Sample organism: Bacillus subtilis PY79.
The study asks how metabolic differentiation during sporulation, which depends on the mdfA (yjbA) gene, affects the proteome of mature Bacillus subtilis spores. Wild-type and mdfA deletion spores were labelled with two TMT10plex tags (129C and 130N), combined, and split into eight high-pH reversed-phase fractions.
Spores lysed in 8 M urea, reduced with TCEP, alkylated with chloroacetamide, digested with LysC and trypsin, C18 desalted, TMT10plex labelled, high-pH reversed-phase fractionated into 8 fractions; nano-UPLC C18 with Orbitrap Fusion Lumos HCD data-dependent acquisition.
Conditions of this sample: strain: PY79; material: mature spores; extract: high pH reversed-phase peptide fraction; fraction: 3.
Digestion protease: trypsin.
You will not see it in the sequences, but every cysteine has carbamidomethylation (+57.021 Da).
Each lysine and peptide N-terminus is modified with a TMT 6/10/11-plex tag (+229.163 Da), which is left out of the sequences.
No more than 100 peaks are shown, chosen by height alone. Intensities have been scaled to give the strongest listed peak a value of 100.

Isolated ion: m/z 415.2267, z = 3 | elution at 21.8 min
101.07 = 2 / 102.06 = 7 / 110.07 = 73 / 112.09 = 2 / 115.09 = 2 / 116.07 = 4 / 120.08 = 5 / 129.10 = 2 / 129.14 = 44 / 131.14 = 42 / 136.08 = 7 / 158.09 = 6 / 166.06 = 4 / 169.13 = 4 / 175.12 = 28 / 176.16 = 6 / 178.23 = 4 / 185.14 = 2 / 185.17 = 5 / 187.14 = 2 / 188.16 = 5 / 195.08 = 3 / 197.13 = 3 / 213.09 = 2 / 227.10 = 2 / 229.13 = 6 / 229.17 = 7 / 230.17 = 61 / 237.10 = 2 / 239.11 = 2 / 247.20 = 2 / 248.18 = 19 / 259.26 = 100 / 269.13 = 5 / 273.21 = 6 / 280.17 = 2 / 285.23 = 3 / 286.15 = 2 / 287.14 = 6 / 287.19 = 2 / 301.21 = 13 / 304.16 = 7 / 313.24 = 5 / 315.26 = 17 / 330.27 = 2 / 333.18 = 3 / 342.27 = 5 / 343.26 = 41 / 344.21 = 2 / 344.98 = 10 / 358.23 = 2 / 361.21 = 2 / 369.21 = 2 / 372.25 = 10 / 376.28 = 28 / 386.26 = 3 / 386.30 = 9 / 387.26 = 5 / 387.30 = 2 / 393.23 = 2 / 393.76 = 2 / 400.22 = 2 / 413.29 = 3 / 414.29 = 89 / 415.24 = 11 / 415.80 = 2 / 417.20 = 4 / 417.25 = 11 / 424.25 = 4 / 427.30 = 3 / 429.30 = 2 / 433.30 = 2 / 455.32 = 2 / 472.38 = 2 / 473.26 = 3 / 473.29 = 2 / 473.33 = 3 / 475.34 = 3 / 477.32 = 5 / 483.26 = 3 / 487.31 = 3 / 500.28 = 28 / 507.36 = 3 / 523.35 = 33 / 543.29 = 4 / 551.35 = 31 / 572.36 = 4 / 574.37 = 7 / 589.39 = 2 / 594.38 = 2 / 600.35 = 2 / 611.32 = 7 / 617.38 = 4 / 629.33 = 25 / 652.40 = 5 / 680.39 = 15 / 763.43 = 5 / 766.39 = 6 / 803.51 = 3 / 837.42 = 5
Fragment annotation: 175.12 y1 +R; 304.16 y2 +E; 417.25 y3 +I; 343.26 b1 +I; 551.35 b3 +AH; 680.39 b4 +E; 158.09 y1-NH3; 286.15 y2-H2O; 287.14 y2-NH3; 400.22 y3-NH3; 500.28 y4-CH4SO; 629.33 y5-CH4SO; 766.39 y6-CH4SO; 837.42 y7-CH4SO; 763.43 b5-CH4SO; 315.26 a1; 386.30 a2; 523.35 a3; 652.40 a4; 102.06 Imm-E; 110.07 Imm-H; 112.09 Imm-R-NH3; 230.17 whole tag; 129.14 reporter; 131.14 reporter
Sequence: IAHEM[Oxidation]IER
Est. probability: 99%
Elemental formula: C50[13C]4H91N14[15N]O16S
Calculated monoisotopic mass: 1242.6593 Da
Mass error: -0.9 ppm
Bond coverage: 6 of 7
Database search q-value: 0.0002
Protein match: Bifunctional protein PyrR (pyrR, P39765)
Precursor neutral mass: 1242.658 Da